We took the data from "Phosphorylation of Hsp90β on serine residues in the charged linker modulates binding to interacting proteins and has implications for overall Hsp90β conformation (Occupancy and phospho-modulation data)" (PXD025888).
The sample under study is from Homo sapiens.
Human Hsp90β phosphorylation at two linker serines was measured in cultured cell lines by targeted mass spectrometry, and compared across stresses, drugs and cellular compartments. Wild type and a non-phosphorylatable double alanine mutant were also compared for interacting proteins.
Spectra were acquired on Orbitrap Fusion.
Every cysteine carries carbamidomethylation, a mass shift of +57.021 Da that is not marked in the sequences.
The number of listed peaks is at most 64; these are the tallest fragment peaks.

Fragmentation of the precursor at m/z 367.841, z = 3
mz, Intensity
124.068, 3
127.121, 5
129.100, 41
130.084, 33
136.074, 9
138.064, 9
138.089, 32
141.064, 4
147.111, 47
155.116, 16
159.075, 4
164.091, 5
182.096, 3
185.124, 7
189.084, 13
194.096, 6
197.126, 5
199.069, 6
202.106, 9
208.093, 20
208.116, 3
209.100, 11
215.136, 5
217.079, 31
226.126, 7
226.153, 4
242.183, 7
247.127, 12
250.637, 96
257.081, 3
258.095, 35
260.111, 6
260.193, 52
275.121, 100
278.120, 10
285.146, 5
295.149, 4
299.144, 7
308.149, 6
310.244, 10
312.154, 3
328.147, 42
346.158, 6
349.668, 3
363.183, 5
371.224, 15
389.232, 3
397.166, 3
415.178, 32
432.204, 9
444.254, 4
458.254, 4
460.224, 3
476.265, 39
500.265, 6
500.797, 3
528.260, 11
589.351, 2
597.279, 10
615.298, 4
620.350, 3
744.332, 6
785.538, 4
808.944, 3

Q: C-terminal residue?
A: K, that is, lysine.

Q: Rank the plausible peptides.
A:
1. HHAS[+79.9663]ISELK (confidence 0.99)

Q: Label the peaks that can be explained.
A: 147.111: y1, 260.193: y2, 389.232: y3, 476.265: y4, 589.351: y5, 275.121: b2, 138.064: b2++, 346.158: b3, 257.081: b4++, 129.100: y1-H2O, 130.084: y1-NH3, 242.183: y2-H2O, 371.224: y3-H2O, 458.254: y4-H2O, 328.147: b3-H2O, 415.178: b4-H3PO4, 208.093: b4-H3PO4++, 528.260: b5-H3PO4, 615.298: b6-H3PO4, 308.149: b6-H3PO4++, 744.332: b7-H3PO4, 247.127: a2, 189.084: int. SE-CO, 199.069: int. SE-H2O, 209.100: int. HA, 217.079: int. SE

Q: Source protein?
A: Protein 4.1 (EPB41, P11171), residues 681 to 689.